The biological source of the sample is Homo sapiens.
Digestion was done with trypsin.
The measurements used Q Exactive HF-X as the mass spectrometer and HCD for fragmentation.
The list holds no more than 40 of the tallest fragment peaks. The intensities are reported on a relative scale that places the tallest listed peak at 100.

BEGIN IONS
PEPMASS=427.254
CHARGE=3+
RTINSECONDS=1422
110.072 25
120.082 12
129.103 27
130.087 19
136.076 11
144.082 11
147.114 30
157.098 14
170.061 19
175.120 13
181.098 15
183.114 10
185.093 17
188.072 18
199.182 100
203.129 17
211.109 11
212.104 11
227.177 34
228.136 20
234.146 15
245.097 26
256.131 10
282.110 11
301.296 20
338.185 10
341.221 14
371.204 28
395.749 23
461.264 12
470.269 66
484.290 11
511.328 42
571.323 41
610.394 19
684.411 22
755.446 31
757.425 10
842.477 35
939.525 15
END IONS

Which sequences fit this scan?
ILNPSALSLHSK, 99%

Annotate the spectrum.
mz,ion
110.072,immonium H
129.103,y1-H2O
130.087,y1-NH3
147.114,y1
157.098,internal-PS-CO
185.093,internal-PS
199.182,a2
212.104,internal-NP
227.177,b2
228.136,internal-LN
234.146,y2
256.131,internal-PSA
338.185,internal-SLH
341.221,b3
371.204,y3
461.264,y9-H2O^2
470.269,y9^2
484.290,y4
571.323,y5
684.411,y6
755.446,y7
842.477,y8
939.525,y9

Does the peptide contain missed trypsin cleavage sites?
It has none.

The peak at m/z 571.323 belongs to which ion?
That peak, m/z 571.323, is y5: the last 5 residues (SLHSK), charge 1+.